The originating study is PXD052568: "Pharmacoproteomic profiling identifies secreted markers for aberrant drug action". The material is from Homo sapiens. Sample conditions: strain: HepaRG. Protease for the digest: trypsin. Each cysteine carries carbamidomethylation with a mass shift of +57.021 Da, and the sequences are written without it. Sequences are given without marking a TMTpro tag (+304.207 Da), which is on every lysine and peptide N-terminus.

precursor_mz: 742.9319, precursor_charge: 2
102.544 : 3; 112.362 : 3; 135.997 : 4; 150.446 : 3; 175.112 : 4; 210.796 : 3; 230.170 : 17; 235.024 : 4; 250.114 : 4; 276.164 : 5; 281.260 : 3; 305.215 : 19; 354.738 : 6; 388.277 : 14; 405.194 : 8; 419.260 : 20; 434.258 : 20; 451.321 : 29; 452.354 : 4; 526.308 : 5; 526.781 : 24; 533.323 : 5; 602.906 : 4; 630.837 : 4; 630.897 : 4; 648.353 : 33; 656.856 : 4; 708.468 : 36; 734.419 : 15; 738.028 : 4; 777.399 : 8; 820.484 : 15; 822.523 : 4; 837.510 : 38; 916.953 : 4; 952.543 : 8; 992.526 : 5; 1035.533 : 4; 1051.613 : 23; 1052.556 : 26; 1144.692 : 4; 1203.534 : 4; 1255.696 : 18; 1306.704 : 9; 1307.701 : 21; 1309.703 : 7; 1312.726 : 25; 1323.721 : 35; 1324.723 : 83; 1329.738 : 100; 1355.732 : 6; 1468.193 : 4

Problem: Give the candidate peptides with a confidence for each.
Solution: EVDETRK
Estimated confidence: almost certain

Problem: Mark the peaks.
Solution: 451.32 -> y1; 708.47 -> y3; 837.51 -> y4; 419.26 -> y4++; 952.54 -> y5; 1051.61 -> y6; 526.31 -> y6++; 434.26 -> b1; 533.32 -> b2; 648.35 -> b3; 777.40 -> b4; 820.48 -> y4-NH3; 734.42 -> parent-NH3++; 305.22 -> whole tag

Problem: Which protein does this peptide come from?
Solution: Prefoldin subunit 2 (PFDN2, Q9UHV9), residues 63 to 69.

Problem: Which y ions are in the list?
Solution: y1, y3, y4, y5 and y6.